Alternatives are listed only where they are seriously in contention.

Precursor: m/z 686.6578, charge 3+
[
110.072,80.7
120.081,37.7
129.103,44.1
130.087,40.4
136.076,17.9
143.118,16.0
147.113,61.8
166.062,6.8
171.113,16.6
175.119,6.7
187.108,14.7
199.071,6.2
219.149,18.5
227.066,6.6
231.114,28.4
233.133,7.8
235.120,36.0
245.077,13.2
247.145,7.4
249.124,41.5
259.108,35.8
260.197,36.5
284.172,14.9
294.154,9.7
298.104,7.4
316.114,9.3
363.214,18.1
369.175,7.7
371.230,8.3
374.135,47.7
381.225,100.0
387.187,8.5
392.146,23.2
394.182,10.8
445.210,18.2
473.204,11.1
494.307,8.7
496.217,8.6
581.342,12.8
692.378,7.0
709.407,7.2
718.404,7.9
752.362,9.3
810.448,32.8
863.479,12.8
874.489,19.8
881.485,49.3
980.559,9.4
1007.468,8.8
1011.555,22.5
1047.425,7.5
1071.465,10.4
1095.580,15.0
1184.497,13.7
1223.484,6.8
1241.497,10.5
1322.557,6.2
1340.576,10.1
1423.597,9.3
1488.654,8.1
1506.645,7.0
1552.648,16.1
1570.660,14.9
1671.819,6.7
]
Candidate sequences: {"EDAAHNM[+15.9949]YVHGVTEVEIK": "almost certain"}
Mods: oxidation on M7; Calculated monoisotopic mass: 2056.9524 Da; Precursor mass error: -0.4 ppm; Explained intensity: 40%; Bond coverage: 10 of 17; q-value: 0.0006; Precursor neutral mass: 2056.952 Da; Order not fixed by the main ion series: E1-D2, H5-V9, T13-E14, V15-E16
Fragment annotation: 110.07 imm(H); 129.10 y1-H2O; 130.09 y1-NH3; 136.08 imm(Y); 147.11 y1; 227.07 b2-H2O; 245.08 b2; 260.20 y2; 294.15 internal-VHG; 298.10 b3-H2O; 316.11 b3; 371.23 y3-H2O; 387.19 internal-GVTE; 394.18 internal-AAHN; 718.40 y6; 874.49 y8; 1011.56 y9; 1047.43 b9; 1223.48 b11-H2O; 1241.50 b11; 1322.56 b12-H2O; 1340.58 b12; 1423.60 b13-H2O; 1552.65 b14-H2O; 1570.66 b14; 1671.82 y14

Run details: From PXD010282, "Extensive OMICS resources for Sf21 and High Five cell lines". Organisms in this study: Spodoptera frugiperda and Trichoplusia ni. Recorded for this sample: strain: Sf21; material: cells; extract: tryptic peptides, high pH reversed-phase prefractionated; method: MaxQuant Andromeda peak list, HCD FTMS. The proteins were cleaved with trypsin. Charge deconvolution was applied to those fragments whose charge was readable.